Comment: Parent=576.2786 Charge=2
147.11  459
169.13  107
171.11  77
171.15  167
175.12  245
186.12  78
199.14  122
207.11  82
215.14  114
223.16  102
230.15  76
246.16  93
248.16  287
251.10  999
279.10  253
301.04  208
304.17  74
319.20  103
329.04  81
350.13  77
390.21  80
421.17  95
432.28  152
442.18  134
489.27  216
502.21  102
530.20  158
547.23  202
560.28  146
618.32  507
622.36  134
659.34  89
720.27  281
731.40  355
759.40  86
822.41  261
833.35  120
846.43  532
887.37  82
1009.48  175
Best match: DYNHW(+3.99)LATK (confidence 90%)
Mass error: +1.7 ppm; Matched intensity: 44%; Protein's organism: Homo sapiens; Observed mass: 1150.543 Da; Order taken from the database: D1-Y2
Peaks accounted for: 251.10 is a2, 147.11 is y1, 248.16 is y2, 720.27 is b5, 279.10 is b2, 530.20 is b4, 432.28 is y4, 442.18 is int. NHW(+3.99), 622.36 is y5, 833.35 is b6, 319.20 is y3, 759.40 is y6, 887.37 is b7-NH3, 230.15 is y2-H2O, 304.17 is int. W(+3.99)L

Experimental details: Sample source (organism): Homo sapiens. Conditions of this sample: material: cells; extract: streptavidin pull-down of biotinylated proteins. The protease here was trypsin. These spectra were measured on Q Exactive HF. Multiply charged fragments may be listed at their singly charged m/z, since the data were charge-deconvoluted.